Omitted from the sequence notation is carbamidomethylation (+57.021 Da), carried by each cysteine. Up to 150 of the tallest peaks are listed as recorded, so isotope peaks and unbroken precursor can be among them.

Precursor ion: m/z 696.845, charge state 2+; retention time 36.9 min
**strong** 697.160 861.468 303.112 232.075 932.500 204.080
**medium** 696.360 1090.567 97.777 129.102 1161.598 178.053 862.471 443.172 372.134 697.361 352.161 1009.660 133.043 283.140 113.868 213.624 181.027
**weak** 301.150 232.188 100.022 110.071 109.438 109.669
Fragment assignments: y8 861.468; y9 +A 932.500; y11 +SA 1090.567; y12 +A 1161.598; b2 +CA 232.075; b3 +A 303.112; y1-18 129.102; b4-18 372.134; b5-18 443.172; a1 133.043; a2 204.080; internal-AASA 301.150; y8 isotope 862.471
Proposed sequence: CAASAAPTTSVTQK
Assignment confidence: 0.90
Modified residues: only the fixed ones; Chemical formula: C56H97N17O22S; Share of listed intensity explained: 59%; Cleavages seen: 4 of 13; Neutral mass: 1391.675 Da; Residues the ladder does not order: C1-A2, S4-A5, P7-K14

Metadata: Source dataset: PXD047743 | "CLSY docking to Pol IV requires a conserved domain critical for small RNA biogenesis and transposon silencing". The sample was obtained from Arabidopsis thaliana. Sample details: material: flowers, immunoprecipitated. The protease used was trypsin. Measured on Q Exactive.